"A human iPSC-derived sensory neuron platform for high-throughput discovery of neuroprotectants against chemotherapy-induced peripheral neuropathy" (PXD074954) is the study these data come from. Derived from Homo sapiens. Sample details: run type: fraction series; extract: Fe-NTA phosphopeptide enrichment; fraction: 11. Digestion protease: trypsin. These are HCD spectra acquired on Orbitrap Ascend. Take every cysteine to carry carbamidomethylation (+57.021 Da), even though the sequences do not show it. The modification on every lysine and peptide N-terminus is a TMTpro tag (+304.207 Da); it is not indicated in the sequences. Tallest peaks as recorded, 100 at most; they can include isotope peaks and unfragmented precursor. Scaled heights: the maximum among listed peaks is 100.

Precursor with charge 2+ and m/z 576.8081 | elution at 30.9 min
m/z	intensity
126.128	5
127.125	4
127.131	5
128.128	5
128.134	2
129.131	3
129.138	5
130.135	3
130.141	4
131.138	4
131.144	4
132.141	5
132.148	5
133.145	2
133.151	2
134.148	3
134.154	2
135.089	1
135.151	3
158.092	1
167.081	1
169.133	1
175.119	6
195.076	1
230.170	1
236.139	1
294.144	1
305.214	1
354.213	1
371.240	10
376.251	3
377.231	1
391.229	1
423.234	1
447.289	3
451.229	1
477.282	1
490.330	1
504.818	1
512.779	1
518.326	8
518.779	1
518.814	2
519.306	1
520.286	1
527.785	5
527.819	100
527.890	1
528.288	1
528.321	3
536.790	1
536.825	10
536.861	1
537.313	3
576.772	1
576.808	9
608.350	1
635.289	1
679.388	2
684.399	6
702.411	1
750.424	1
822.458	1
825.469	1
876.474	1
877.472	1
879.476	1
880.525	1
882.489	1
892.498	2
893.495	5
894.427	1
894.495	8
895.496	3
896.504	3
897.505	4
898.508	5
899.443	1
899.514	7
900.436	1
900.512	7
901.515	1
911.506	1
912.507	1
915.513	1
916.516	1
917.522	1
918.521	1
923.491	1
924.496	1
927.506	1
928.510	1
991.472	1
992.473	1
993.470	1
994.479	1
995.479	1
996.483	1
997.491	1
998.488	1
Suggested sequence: AAAPS(ph)PVR (confident)
Chemical formula: C41[13C]7H83N12[15N]2O16P
Precursor error: -0.7 ppm
Explained intensity: 70%
Bond coverage: 5 of 7
Species: Homo sapiens
Cleavage: one end was not made by the enzyme
Order not shown by the fragments: P4-S5, P6-V7
Fragment matches: 126.128 is tag reporter, 127.125 is tag reporter, 127.131 is tag reporter, 128.128 is tag reporter, 128.134 is tag reporter, 129.131 is tag reporter, 129.138 is tag reporter, 130.135 is tag reporter, 130.141 is tag reporter, 131.138 is tag reporter, 131.144 is tag reporter, 132.141 is tag reporter, 132.148 is tag reporter, 133.145 is tag reporter, 133.151 is tag reporter, 134.148 is tag reporter, 134.154 is tag reporter, 135.151 is tag reporter, 158.092 is y1-NH3, 175.119 is y1, 305.214 is whole tag, 354.213 is y3-NH3, 371.240 is y3, 376.251 is b1, 447.289 is b2, 490.330 is a3, 518.326 is b3, 527.819 is prec-H3PO4^2+, 528.321 is prec-H3PO4^2+ 13C, 537.313 is y5-H3PO4, 576.808 is prec^2+, 608.350 is y6-H3PO4, 635.289 is y5, 679.388 is y7-H3PO4, 684.399 is b5-H3PO4, 880.525 is b7-H3PO4